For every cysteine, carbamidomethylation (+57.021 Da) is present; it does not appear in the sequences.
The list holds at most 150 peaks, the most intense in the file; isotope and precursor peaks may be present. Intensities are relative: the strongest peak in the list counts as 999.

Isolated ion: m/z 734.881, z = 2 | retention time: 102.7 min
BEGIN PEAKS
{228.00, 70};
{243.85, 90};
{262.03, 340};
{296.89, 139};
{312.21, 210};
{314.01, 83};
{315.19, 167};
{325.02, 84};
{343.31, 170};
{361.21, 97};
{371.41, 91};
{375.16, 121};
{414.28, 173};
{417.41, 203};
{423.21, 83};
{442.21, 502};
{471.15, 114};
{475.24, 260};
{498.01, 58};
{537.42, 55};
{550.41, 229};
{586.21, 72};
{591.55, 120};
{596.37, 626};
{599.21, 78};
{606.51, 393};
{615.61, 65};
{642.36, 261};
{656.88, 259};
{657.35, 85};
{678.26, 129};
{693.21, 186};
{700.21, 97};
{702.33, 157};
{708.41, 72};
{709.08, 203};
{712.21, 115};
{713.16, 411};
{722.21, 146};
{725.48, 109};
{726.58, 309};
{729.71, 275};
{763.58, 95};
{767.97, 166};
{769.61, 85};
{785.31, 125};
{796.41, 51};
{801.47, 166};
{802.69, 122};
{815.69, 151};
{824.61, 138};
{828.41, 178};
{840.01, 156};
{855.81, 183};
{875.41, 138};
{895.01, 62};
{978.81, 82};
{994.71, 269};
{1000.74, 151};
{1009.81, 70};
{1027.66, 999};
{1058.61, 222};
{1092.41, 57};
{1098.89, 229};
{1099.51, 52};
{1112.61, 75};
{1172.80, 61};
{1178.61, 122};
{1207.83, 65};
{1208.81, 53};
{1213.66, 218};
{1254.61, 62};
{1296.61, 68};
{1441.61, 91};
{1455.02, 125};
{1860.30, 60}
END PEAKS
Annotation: y(2)+ at 262.03 | y(3)+ at 361.21 | y(4)+ at 475.24 | y(6)+ at 702.33 | y(7)+ at 815.69 | y(9)+ at 1027.66 | y(11)+ at 1213.66 | y(12)++ at 656.88 | b(4)+ at 371.41 | b(5)+ at 442.21 | b(10)+ at 994.71 | b(12)+ at 1207.83 | y(9)-H2O+ at 1009.81 | a(3)+ at 228.00 | a(5)+ at 414.28 | a(4)+ or y(3)-H2O+ at 343.31 | b(12)+ M+1 at 1208.81
Hits:
1. GVVDAPDLNLNVSR [0.99]
Mods: none | Chemical formula: C62H105N19O22 | Calculated mass: 1467.7682 Da | Matched intensity: 32% | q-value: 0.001 | Protein match: Chaperone protein HtpG (htpG, A0A975BP72) | Residues whose order the peaks leave open: G1-V2, P6-D7, N9-L10, S13-R14

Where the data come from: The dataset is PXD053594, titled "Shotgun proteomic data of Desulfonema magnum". Derived from Desulfonema magnum str. Montpellier. Conditions of this sample: material: cells; medium: succinate; extract: whole-cell lysate, in-solution tryptic digest (shotgun). Proteolysis was carried out with trypsin. Run on Bruker Daltonics amaZon series. The fragment scans are low resolution (about ±0.5 m/z).